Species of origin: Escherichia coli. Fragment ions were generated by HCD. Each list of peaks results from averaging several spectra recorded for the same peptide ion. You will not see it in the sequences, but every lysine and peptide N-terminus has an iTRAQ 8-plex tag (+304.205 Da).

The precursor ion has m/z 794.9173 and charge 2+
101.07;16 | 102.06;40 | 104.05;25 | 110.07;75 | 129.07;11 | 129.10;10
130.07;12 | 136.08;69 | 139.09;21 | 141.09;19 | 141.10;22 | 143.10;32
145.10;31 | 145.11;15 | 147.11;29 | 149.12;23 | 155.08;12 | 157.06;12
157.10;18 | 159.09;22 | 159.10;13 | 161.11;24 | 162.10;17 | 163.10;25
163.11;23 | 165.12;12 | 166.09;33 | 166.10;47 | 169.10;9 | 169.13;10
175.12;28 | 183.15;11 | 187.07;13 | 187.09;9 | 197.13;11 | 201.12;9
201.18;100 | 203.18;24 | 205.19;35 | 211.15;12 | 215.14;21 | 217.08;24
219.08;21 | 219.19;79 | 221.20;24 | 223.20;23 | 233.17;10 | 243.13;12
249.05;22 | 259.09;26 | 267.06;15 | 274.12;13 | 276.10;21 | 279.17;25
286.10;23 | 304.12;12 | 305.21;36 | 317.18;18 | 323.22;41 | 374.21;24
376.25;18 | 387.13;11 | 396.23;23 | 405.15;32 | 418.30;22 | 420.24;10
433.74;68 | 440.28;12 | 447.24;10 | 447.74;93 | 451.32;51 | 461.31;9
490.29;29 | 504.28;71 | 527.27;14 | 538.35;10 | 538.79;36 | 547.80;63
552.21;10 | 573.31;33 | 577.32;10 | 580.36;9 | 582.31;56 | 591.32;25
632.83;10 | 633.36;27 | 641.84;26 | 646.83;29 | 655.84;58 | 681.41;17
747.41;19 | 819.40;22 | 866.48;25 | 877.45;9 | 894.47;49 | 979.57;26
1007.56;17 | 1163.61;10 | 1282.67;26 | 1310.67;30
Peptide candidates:
1. RGDNFISSELF, probability 99%
Theoretical neutral mass: 1587.8200 Da; Bond coverage: 9 of 10
Fragment ions:
mz,ion
166.09,y1
279.17,y2
461.31,b1
633.36,b3
747.41,b4
894.47,b5
447.74,b5²⁺
1007.56,b6
504.28,b6²⁺
547.80,b7²⁺
591.32,b8²⁺
1310.67,b9
655.84,b9²⁺
877.45,b5-NH3
538.79,b7-H2O²⁺
1163.61,b8-H2O
582.31,b8-H2O²⁺
646.83,b9-H2O²⁺
866.48,a5
979.57,a6
1282.67,a9
286.10,int SSE-H2O
304.12,int SSE
102.06,imm E
305.21,whole tag